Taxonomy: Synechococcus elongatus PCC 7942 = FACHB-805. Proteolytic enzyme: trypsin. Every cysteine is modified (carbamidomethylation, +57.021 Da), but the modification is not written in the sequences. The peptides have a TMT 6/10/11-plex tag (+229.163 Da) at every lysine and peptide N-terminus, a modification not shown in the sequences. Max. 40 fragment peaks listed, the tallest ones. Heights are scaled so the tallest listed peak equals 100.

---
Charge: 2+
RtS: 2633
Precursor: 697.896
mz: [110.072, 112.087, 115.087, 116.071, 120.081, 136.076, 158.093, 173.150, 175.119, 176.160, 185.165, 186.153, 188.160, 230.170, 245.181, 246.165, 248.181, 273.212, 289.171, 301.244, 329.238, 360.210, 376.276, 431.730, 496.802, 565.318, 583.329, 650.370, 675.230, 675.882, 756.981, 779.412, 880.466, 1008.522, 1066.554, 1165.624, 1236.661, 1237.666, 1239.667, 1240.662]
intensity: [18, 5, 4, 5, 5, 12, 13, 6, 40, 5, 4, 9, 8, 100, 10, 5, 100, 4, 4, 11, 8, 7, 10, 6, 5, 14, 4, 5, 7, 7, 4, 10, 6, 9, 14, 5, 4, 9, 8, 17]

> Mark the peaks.
mz,ion
175.119,y1
1066.554,y9
329.238,b1
650.370,b4
779.412,b5
880.466,b6
1008.522,b7
158.093,y1-NH3
301.244,a1
112.087,immonium R-NH3
136.076,immonium Y
230.170,intact tag

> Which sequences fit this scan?
VGTYETQLVR
ID confidence: 0.99

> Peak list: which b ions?
b1, b4, b5, b6 and b7.

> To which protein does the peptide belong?
Imidazoleglycerol-phosphate dehydratase (hisB, Q31S12), residues 140 to 149.

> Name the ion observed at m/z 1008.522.
The peak at m/z 1008.522 is the ion b7, which here means the first 7 residues (VGTYETQ), charge 1+.

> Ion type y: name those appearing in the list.
y1 and y9.